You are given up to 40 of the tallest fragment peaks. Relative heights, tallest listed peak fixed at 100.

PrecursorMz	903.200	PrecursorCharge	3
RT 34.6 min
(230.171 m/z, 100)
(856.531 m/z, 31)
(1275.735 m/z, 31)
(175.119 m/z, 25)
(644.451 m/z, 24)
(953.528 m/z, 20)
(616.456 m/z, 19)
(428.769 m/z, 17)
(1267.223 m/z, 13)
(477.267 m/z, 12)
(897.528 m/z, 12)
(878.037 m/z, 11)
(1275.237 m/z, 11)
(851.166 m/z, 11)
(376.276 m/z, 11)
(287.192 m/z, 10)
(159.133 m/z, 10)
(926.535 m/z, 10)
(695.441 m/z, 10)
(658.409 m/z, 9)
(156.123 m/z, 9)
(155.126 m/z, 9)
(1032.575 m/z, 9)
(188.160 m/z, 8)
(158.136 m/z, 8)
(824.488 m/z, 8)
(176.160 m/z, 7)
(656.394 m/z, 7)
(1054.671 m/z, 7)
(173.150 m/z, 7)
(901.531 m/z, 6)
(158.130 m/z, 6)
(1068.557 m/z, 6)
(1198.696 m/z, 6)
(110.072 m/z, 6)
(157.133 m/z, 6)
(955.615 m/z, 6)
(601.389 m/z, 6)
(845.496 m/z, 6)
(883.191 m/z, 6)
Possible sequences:
1. (tmt)-GK(tmt)PDVVVK(tmt)EDEEYK(tmt)R	confident, 99%
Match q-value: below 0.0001
Protein: Acetyl-CoA acetyltransferase, mitochondrial (Acat1, Q8QZT1)
Protein positions: 241-255
Protein's organism: Mus musculus
Neutral mass: 2706.578 Da
Order not shown by the fragments: P3-D4, V7-E9, Y13-K14
Annotated peaks: 175.12 y1, 230.17 cleaved tag, 287.19 b1, 428.77 b4++, 477.27 y5++, 616.46 a2, 644.45 b2, 695.44 y3, 824.49 y4, 856.53 b4, 878.04 b10++, 897.53 precursor-NH3+++, 926.54 y11++, 953.53 y5, 1032.58 y13++, 1054.67 b6, 1068.56 y6

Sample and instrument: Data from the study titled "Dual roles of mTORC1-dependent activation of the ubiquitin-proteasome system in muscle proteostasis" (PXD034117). Species: Mus musculus. Sample conditions: material: skeletal muscle. The peptides result from digestion with trypsin. Note that the instrument was Q Exactive HF.